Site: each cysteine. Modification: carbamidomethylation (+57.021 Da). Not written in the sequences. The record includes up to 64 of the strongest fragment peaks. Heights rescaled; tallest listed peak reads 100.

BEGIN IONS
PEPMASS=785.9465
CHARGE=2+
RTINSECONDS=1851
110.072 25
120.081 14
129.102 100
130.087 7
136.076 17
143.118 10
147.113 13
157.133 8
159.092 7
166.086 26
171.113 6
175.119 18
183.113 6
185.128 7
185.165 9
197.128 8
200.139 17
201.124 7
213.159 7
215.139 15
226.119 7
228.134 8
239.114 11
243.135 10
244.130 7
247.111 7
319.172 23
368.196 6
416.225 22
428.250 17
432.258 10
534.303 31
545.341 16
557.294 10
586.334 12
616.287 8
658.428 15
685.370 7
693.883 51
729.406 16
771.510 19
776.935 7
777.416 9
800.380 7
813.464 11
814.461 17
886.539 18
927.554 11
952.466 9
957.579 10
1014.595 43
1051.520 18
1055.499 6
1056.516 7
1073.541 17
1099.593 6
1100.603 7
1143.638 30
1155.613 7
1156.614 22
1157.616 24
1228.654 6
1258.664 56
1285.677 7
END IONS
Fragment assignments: {"1258.66": "y12", "693.88": "y13++", "1014.60": "y10", "1143.64": "y11", "319.17": "y3", "771.51": "y7", "175.12": "y1", "886.54": "y8", "428.25": "b4", "200.14": "AK internal", "729.41": "y14++", "545.34": "y5", "658.43": "y6", "432.26": "y4", "557.29": "b5", "143.12": "IG-CO internal", "957.58": "y9", "157.13": "a2", "685.37": "y13-NH3++", "244.13": "KD internal", "185.13": "b2", "800.38": "b8", "776.94": "p-H2O++", "171.11": "IG internal"}
Putative peptide: LAKDEGADIILIGSR
Posterior probability: 0.99
Also possible: nothing close
Modified residues: none; Elemental formula: C68H119N19O23; Theoretical neutral mass: 1569.8726 Da; Share of listed intensity explained: 43%; Bond coverage: 13 of 14; Observed mass: 1569.878 Da

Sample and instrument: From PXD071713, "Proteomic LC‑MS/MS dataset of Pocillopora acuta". Organism of origin: Pocillopora acuta. Conditions of this sample: material: whole larvae (pool of 10); time: stage 4 settler. Digestion of the proteins employed trypsin. Fragmentation by HCD; spectra measured on Q Exactive HF.